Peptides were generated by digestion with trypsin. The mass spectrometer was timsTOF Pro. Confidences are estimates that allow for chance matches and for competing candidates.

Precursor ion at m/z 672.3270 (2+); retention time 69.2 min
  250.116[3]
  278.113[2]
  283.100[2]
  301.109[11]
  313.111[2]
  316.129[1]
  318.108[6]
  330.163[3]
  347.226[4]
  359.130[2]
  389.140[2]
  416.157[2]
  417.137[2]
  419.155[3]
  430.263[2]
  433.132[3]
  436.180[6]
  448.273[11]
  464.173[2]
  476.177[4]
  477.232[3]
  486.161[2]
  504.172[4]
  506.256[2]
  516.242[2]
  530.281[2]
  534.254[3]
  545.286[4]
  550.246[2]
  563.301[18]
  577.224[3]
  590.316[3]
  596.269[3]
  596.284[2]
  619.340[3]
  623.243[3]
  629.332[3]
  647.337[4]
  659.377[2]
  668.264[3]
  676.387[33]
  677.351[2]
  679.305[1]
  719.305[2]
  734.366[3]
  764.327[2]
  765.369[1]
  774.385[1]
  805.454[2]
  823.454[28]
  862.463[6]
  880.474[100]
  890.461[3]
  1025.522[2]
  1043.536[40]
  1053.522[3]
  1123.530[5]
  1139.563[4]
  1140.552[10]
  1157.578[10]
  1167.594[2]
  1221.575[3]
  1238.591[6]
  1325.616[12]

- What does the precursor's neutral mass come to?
  Multiplying (m/z − 1.00728) by 2 gives a neutral mass of 1342.639 Da.

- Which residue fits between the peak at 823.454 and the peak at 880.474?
  The difference is 57.020, which corresponds to glycine (G), residue mass 57.021.

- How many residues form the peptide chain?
  It has 12 residues.

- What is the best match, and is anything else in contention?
  DANYGFLDTLSK (99%)

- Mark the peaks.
  y8 at 880.474 | y9 at 1043.536 | y6 at 676.387 | y7 at 823.454 | y5 at 563.301 | y4 at 448.273 | b3 at 301.109 | y10-NH3 at 1140.552 | y10 at 1157.578 | y8-H2O at 862.463 | a4 at 436.180 | y3 at 347.226 | y5-H2O at 545.286 | b5-NH3 at 504.172 | y10-H2O at 1139.563 | int. NY-CO at 250.116 | b6 at 668.264 | int. LDT at 330.163 | int. FLDT at 477.232 | y4-H2O at 430.263 | b7-NH3 at 764.327 | y9-H2O at 1025.522 | b3-H2O at 283.100 | int. NY at 278.113 | b4 at 464.173

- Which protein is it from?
  Inter-alpha-trypsin inhibitor heavy chain H3 (LOC113055109, A0A6P6KX48, Carassius auratus), residues 439 to 450 (other genes whose proteins hold it: 2).

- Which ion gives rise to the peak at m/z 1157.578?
  The ion y10 gives the peak at m/z 1157.578; it corresponds to the last 10 residues (NYGFLDTLSK), charge 1+.

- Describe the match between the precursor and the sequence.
  Calculated m/z 672.3275 implies an error of -0.8 ppm.

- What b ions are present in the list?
  b3, b4 and b6.